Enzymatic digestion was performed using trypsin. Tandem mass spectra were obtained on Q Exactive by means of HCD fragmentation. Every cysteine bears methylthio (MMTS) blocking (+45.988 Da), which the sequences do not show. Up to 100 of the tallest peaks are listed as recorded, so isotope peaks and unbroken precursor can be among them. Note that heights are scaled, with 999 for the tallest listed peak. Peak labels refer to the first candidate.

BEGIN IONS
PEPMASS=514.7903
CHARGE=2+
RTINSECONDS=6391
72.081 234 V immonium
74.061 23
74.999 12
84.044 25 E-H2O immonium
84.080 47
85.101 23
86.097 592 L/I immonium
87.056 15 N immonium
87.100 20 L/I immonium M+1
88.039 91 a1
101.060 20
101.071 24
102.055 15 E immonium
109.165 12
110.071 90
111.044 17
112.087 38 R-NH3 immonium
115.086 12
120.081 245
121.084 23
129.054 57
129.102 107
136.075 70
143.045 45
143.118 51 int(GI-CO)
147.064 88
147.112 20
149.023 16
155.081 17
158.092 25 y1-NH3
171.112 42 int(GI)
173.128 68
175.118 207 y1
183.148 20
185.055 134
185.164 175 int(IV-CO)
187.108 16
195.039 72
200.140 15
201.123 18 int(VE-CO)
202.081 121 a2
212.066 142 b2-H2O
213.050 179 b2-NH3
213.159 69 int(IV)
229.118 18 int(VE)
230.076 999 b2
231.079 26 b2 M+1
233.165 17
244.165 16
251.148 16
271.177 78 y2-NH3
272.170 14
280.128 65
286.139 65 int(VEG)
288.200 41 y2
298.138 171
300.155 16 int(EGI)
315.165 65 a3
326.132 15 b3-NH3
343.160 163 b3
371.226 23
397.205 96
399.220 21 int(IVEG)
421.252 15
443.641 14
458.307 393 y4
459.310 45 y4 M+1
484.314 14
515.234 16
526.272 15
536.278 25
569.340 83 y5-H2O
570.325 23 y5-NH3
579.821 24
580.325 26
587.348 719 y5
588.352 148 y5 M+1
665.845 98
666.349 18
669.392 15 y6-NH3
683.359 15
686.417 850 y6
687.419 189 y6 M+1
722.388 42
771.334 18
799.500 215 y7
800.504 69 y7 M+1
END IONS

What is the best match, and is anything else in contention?
* DNIVEGIIR, probability 99%

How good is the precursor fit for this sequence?
The calculated value is m/z 514.7904, and the resulting error is -0.2 ppm.

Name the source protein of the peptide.
Importin-8 (IPO8, O15397), residues 94 to 102.

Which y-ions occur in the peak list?
y1, y2, y4, y5, y6 and y7.

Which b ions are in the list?
b2 and b3.